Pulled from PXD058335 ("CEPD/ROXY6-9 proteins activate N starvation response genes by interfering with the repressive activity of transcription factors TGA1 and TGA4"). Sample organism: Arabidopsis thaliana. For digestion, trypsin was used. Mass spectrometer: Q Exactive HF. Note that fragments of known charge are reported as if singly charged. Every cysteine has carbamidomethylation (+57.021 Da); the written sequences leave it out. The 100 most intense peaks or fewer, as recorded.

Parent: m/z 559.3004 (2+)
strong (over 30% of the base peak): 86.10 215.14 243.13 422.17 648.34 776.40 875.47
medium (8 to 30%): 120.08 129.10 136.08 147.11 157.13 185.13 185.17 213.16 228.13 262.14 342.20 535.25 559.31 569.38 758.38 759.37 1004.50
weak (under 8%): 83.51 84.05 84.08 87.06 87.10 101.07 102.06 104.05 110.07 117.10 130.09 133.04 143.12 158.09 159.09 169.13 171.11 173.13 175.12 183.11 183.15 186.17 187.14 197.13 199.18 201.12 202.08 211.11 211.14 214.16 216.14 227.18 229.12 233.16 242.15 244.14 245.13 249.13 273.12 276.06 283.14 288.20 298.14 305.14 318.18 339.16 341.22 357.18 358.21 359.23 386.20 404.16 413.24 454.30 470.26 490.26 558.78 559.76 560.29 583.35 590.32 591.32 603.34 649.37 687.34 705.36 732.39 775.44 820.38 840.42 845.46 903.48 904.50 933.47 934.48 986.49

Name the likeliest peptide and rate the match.
LEVQLLCDK (confident)

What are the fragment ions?
147.11 y1+, 262.14 y2+, 422.17 y3+, 535.25 y4+, 648.34 y5+, 776.40 y6+, 875.47 y7+, 1004.50 y8+, 243.13 b2+, 342.20 b3+, 470.26 b4+, 583.35 b5+, 129.10 y1-H2O+, 130.09 y1-NH3+, 404.16 y3-H2O+, 758.38 y6-H2O+, 759.37 y6-NH3+, 986.49 y8-H2O+, 215.14 a2+, 199.18 internal LL-CO, 201.12 internal EV-CO, 211.11 internal EV-H2O, 227.18 internal LL, 228.13 internal VQ, 229.12 internal EV, 242.15 internal QL, 276.06 internal CD, 339.16 internal EVQ-H2O, 341.22 internal VQL, 357.18 internal EVQ, 84.05 immonium E-H2O, 84.08 immonium K-NH3, 86.10 immonium L/I, 101.07 immonium Q, 102.06 immonium E, 133.04 immonium C(cam), 87.10 immonium L/I 13C, 216.14 a2+ 13C, 244.14 b2+ 13C

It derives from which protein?
Acetyl-CoA carboxylase 1 (ACC1, Q38970), residues 272 to 280 (not unique: other genes encoding it, 3).

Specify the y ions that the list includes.
y1, y2, y3, y4, y5, y6, y7 and y8.